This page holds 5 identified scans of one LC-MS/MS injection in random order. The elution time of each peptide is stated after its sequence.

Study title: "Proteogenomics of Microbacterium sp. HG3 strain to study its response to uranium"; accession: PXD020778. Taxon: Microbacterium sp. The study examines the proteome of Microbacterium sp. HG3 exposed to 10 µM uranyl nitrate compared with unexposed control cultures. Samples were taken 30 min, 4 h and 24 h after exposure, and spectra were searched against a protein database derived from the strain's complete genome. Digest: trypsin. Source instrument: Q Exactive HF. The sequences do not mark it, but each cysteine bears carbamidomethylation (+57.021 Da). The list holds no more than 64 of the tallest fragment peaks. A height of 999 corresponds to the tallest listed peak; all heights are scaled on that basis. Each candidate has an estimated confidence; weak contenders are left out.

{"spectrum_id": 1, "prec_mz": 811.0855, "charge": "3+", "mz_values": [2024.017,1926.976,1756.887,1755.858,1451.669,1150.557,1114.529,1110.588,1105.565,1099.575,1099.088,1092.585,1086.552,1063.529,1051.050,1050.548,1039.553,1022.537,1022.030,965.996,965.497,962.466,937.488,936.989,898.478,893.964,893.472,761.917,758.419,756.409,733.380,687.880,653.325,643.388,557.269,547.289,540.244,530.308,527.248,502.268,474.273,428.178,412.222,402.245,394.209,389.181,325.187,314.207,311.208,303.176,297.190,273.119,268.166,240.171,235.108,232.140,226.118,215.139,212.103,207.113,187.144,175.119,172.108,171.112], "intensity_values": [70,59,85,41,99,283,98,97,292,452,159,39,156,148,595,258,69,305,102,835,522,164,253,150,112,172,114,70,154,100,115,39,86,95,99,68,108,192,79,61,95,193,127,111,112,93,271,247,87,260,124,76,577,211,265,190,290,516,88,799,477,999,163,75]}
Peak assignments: 175.119 (y1 +R), 540.244 (y4 +SYD), 653.325 (y5 +I), 1105.565 (y9), 687.880 (y11²⁺ +LR), 893.472 (y14²⁺ +YTF), 936.989 (y15²⁺ +S), 965.497 (y16²⁺ +G), 1022.030 (y17²⁺ +L), 1050.548 (y18²⁺ +G), 1099.088 (y19²⁺ +P), 235.108 (b2 +YA), 389.181 (b4 +PG), 502.268 (b5 +L), 273.119 (y2-NH3), 207.113 (a2), 474.273 (a5), 226.118 (internal APG), 268.166 (internal PGL), 325.187 (internal PGLG), 412.222 (internal PGLGS), 937.488 (y15²⁺ M+1), 965.996 (y16²⁺ M+1), 1051.050 (y18²⁺ M+1)
Likeliest peptide: YAPGLGSYTFLRPQQVISYDR, 0.99
tR = 78.9 min

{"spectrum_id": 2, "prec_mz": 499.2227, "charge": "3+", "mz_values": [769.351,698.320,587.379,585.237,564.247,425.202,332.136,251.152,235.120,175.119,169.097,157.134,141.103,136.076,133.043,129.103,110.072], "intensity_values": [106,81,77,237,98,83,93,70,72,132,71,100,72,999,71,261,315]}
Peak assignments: 425.202 (y3 +YDK), 585.237 (y4 +C), 698.320 (y5 +L), 769.351 (y6 +A), 235.120 (b2 +HP), 564.247 (b5 +DDV), 129.103 (y1-H2O), 332.136 (b3-H2O), 110.072 (imm H), 133.043 (imm C(cam)), 136.076 (imm Y)
Likeliest peptide: HPDDVYALCYDK, 0.99
tR = 35.4 min

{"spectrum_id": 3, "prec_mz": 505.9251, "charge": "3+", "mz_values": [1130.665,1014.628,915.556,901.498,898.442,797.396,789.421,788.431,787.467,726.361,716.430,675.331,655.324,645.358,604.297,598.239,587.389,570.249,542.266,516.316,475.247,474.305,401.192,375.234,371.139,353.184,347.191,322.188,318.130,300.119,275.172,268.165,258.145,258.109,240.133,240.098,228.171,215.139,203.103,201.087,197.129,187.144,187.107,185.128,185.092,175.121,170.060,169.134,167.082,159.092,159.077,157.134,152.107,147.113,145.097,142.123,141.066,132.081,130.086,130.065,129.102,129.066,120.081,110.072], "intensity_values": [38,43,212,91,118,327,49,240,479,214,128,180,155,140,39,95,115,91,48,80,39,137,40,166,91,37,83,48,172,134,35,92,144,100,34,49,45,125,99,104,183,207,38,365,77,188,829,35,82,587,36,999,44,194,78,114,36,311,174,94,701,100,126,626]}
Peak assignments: 147.113 (y1 +K), 347.191 (y3 +AE), 475.247 (y4 +Q), 604.297 (y5 +E), 675.331 (y6 +A), 901.498 (y8 +LL), 129.102 (y1-H2O), 130.086 (y1-NH3), 258.145 (y2-H2O), 110.072 (imm H), 120.081 (imm F), 159.092 (imm W)
Likeliest peptide: WGSFHLLAEQAEK, 0.99
Another precursor seems to contribute: ALTTDVKAELVSIR (3+), giving 185.128 (b2), 375.234 (y3), 474.305 (y4), 587.389 (y5), 716.430 (y6), 787.467 (y7), 915.556 (y8), 1014.628 (y9)
tR = 57.1 min

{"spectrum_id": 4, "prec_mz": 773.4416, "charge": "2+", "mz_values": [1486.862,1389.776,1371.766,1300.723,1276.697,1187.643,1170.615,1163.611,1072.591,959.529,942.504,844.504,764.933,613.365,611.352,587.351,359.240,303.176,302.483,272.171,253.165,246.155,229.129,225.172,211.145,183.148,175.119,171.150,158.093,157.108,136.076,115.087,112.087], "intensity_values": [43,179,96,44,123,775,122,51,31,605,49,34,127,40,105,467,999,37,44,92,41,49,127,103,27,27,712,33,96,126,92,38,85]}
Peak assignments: 175.119 (y1 +R), 246.155 (y2 +A), 359.240 (y3 +I), 587.351 (y5 +ID), 1163.611 (y10), 1276.697 (y11 +L), 1389.776 (y12 +L), 844.504 (b7), 959.529 (b8 +D), 1187.643 (b10 +ID), 1300.723 (b11 +I), 1371.766 (b12 +A), 157.108 (y1-H2O), 158.093 (y1-NH3), 229.129 (y2-NH3), 253.165 (b2-NH3), 942.504 (b8-NH3), 1170.615 (b10-NH3), 764.933 (precursor-NH3²⁺), 112.087 (imm R-NH3), 136.076 (imm Y)
Likeliest peptide: RLLGYLQDIDIAR, 0.99
tR = 73.0 min

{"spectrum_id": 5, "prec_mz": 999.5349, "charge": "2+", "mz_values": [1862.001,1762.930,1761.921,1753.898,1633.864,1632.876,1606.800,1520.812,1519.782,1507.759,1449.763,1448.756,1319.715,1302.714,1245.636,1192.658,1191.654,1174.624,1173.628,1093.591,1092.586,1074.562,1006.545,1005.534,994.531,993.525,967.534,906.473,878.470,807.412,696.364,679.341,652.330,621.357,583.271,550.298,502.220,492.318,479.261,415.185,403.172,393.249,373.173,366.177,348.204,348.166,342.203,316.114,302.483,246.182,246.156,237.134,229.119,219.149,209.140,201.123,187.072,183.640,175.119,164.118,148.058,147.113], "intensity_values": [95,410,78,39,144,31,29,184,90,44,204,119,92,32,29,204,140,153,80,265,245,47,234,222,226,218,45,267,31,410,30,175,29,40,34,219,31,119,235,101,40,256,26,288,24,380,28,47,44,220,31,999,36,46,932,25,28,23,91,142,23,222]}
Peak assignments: 147.113 (y1 +K), 246.182 (y2 +V), 393.249 (y3 +F), 492.318 (y4 +V), 621.357 (y5 +E), 993.525 (y9), 1319.715 (y12 +QVV), 1448.756 (y13 +E), 1519.782 (y14 +A), 1632.876 (y15 +L), 1761.921 (y16 +E), 237.134 (b2 +HV), 366.177 (b3 +E), 479.261 (b4 +L), 550.298 (b5 +A), 679.341 (b6 +E), 807.412 (b7 +Q), 906.473 (b8 +V), 1005.534 (b9 +V), 1191.654 (b11 +SV), 348.166 (b3-H2O), 1074.562 (b10-H2O), 1173.628 (b11-H2O), 1174.624 (b11-NH3), 209.140 (a2), 878.470 (a8), 187.072 (internal GE), 201.123 (internal VE-CO), 229.119 (internal VE), 316.114 (internal GEE), 342.203 (internal VEL), 373.173 (internal SVGE), 415.185 (internal VGEE), 994.531 (y9 M+1), 1006.545 (b9 M+1), 1192.658 (b11 M+1), 1449.763 (y13 M+1)
Likeliest peptide: HVELAEQVVSVGEEVFVK, 0.99
tR = 90.4 min